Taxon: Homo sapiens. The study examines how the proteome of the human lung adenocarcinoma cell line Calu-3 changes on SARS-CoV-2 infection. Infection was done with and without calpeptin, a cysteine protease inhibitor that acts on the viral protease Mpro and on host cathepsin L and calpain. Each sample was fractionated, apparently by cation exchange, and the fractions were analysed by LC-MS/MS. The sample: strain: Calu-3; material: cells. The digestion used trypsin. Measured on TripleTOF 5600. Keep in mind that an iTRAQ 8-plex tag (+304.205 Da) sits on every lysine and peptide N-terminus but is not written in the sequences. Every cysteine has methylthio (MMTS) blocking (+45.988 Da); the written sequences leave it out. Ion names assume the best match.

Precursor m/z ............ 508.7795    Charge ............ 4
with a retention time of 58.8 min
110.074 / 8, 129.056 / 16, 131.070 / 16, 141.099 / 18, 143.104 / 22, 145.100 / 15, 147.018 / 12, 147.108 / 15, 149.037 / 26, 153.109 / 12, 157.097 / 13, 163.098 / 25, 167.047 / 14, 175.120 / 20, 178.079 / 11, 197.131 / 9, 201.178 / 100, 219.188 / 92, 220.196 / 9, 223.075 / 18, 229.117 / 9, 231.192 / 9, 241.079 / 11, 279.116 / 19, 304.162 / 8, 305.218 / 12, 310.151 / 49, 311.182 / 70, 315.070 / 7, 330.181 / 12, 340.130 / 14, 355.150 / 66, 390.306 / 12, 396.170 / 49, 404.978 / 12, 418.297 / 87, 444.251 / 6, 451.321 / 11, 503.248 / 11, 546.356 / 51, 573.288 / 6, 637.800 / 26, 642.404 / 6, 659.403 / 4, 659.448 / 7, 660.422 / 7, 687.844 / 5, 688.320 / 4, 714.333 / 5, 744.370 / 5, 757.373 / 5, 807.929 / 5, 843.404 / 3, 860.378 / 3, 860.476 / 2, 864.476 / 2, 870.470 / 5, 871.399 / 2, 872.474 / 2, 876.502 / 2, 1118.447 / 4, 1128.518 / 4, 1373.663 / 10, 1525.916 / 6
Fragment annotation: y1 +R = 175.120 | y2 +E = 304.162 | y4 +AQ = 503.248 | y5++ +R = 330.181 | y9++ = 573.288 | y10++ +E = 637.800 | y11 +V = 1373.663 | b1 +I = 418.297 | b2 +Q = 546.356 | b3 +L = 659.448 | y6-NH3 = 757.373 | y9-NH3 = 1128.518 | b3-NH3 = 642.404 | a1 = 390.306
Candidate peptides:
* IQLVEEELDRAQER (prob. 0.99)
Elemental formula: C79[13C]7H146N25[15N]O30
Calculated monoisotopic mass: 2031.0903 Da
Error: -0.7 ppm